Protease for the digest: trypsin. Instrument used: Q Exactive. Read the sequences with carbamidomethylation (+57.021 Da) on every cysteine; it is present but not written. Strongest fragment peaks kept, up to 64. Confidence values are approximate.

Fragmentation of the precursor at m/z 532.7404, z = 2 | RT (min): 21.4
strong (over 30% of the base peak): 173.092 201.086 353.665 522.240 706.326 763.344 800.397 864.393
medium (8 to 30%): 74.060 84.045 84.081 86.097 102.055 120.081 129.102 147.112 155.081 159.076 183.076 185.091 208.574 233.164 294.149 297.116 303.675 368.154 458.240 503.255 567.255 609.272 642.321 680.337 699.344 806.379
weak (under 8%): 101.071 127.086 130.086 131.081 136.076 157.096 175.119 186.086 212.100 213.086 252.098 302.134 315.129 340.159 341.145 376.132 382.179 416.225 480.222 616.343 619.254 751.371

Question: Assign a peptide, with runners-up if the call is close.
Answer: AETGPSPMM(ox)K
Conf.: 0.90
Close rivals: AETGPSPM(ox)MK (prob. 0.10)

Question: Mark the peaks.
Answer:
74.060: Imm-T
84.045: Imm-E-H2O
84.081: Imm-K-NH3
102.055: Imm-E
127.086: internal-GP-CO
129.102: y(1)-H2O
130.086: y(1)-NH3
131.081: internal-TG-CO
147.112: y(1)
155.081: internal-GP
157.096: internal-PS-CO
159.076: internal-TG
173.092: a(2)
183.076: b(2)-H2O
185.091: internal-PS
201.086: b(2)
294.149: y(2)
302.134: b(3)
341.145: b(4)-H2O
353.665: y(6)^2+
376.132: internal-PMM(ox)
382.179: y(7)^2+
458.240: y(4)-CH4SO
522.240: y(4)
609.272: y(5)
642.321: y(6)-CH4SO
699.344: y(7)-CH4SO
706.326: y(6)
763.344: y(7)
800.397: y(8)-CH4SO
864.393: y(8)

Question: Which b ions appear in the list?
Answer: b2 and b3.

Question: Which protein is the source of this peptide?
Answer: Small ribosomal subunit protein bS6 (rpsF, A0AA88Z6G7, Burkholderia cepacia), residues 95 to 104; number of other genes with the same peptide: 1.